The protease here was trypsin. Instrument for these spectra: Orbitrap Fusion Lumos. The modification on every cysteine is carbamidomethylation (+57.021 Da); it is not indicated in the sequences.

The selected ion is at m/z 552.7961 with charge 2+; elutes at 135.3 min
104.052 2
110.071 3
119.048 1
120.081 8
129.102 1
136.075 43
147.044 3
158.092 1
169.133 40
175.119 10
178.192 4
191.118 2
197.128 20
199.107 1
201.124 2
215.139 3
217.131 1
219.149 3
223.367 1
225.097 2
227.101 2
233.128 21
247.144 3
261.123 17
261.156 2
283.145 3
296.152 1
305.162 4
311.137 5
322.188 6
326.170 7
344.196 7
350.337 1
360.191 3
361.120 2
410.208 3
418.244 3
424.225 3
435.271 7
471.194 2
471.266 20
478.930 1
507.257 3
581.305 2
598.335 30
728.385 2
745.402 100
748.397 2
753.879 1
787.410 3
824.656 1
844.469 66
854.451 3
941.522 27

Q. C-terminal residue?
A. R, arginine.

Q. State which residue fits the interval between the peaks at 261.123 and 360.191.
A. They sit 99.068 apart, and that matches valine (V) (residue mass 99.068).

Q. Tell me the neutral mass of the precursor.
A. 1103.578 Da = 2 × (m/z − 1.00728).

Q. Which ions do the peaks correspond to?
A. 175.119 [y1 +R], 322.188 [y2 +F], 435.271 [y3 +L], 598.335 [y4 +Y], 745.402 [y5 +F], 844.469 [y6 +V], 941.522 [y7 +P], 471.266 [y7^2+], 261.123 [b2 +YP], 360.191 [b3 +V], 507.257 [b4 +F], 158.092 [y1-17], 305.162 [y2-17], 418.244 [y3-17], 581.305 [y4-17], 233.128 [a2], 169.133 [int. PV-28], 197.128 [int. PV], 219.149 [int. VF-28], 247.144 [int. VF], 283.145 [int. FY-28], 311.137 [int. FY], 344.196 [int. PVF], 410.208 [int. VFY], 424.225 [int. FYL], 120.081 [immonium F], 136.075 [immonium Y]

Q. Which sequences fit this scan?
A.
  YPVFYLFR | 99%

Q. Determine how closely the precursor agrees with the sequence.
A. Error in ppm: -2.5 (calculated m/z 552.7975).

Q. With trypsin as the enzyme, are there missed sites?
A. There are none.